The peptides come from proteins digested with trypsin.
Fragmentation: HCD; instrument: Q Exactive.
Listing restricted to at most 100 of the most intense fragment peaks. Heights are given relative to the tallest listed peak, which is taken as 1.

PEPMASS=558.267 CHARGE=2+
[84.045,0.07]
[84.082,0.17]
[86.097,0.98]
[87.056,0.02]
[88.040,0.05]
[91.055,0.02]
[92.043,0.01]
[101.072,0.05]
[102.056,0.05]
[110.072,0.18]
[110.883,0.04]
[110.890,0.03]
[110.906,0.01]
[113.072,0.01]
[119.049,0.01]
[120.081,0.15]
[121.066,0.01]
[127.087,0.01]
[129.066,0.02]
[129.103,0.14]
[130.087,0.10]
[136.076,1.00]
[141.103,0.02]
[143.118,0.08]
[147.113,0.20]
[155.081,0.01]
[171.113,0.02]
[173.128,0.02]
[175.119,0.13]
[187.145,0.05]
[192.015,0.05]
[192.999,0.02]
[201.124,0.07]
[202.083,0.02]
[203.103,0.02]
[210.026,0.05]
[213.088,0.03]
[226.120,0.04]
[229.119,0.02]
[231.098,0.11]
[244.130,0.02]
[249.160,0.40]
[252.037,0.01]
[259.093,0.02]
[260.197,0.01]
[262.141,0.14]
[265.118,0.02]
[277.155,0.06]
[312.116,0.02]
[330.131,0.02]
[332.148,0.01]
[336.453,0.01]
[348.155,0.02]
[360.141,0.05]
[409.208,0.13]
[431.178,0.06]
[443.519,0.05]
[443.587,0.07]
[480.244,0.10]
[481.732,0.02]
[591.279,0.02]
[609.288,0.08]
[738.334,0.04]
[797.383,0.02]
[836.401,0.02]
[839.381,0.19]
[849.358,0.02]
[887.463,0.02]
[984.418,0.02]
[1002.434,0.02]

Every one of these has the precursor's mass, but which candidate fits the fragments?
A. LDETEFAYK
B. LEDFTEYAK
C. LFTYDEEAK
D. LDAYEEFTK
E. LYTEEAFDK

(E)

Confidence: 99%
Fragment matches:
84.045,imm E-H2O
84.082,imm K-NH3
86.097,imm L/I
88.040,imm D
102.056,imm E
120.081,imm F
129.103,y1-H2O
130.087,y1-NH3
136.076,imm Y
147.113,y1
203.103,TE-CO internal
213.088,TE-H2O internal
231.098,TE internal
244.130,y2-H2O
249.160,a2
259.093,EE internal
262.141,y2
265.118,YT internal
277.155,b2
330.131,EEA internal
348.155,EAF internal
360.141,TEE internal
409.208,y3
431.178,TEEA internal
480.244,y4
591.279,y5-H2O
609.288,y5
738.334,y6
839.381,y7
1002.434,y8